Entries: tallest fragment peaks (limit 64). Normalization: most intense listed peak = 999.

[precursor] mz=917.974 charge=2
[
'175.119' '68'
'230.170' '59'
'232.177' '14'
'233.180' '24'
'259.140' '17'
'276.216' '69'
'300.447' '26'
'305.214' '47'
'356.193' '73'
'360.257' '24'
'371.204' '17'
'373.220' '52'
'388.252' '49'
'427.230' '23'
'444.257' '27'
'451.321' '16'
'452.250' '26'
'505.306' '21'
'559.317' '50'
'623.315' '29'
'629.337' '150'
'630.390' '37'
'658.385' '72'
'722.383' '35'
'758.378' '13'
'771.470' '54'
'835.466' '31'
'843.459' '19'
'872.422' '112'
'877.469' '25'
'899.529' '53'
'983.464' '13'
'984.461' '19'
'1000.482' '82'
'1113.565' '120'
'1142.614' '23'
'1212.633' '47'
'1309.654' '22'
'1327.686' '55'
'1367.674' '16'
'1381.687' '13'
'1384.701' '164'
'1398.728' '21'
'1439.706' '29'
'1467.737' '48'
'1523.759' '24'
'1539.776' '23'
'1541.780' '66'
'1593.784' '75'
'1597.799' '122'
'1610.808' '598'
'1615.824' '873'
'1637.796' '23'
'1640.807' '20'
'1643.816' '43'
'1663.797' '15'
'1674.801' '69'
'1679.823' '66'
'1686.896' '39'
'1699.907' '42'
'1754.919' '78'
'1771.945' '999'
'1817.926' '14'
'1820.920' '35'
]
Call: (+304.21)-M(+15.99)GNVLQGGEGQAPTR, 0.99
Modified residues: a TMTpro tag on the N-terminus and oxidation on M1
Elemental formula: C69[13C]7H128N22[15N]2O26S
Calculated monoisotopic mass: 1833.9328 Da
Bond coverage: 10 of 14
Source protein: Acetyl-CoA acetyltransferase, mitochondrial (ACAT1, P24752)
Organism: Homo sapiens
Cleavage: one end was not made by the enzyme
Interpreted peaks: {"175.119": "y1", "259.140": "y2-NH3", "305.214": "intact tag", "356.193": "y3-NH3", "373.220": "y3", "427.230": "y4-NH3", "444.257": "y4", "452.250": "b1", "559.317": "b3-CH4SO", "623.315": "b3", "629.337": "y6", "658.385": "b4-CH4SO", "722.383": "b4", "758.378": "y7", "771.470": "b5-CH4SO", "835.466": "b5", "872.422": "y9", "899.529": "b6-CH4SO", "1000.482": "y10", "1113.565": "y11", "1142.614": "b9-CH4SO", "1212.633": "y12", "1309.654": "y13-NH3", "1327.686": "b11-CH4SO", "1398.728": "b12-CH4SO", "1541.780": "b13-H2O", "1643.816": "b14-NH3"}

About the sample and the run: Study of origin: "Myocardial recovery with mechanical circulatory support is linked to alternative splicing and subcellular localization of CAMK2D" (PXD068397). In terms of species, the sample is from Homo sapiens. Cleaved with trypsin. Data were collected on Q Exactive HF-X. Note that fragments of known charge are reported as if singly charged.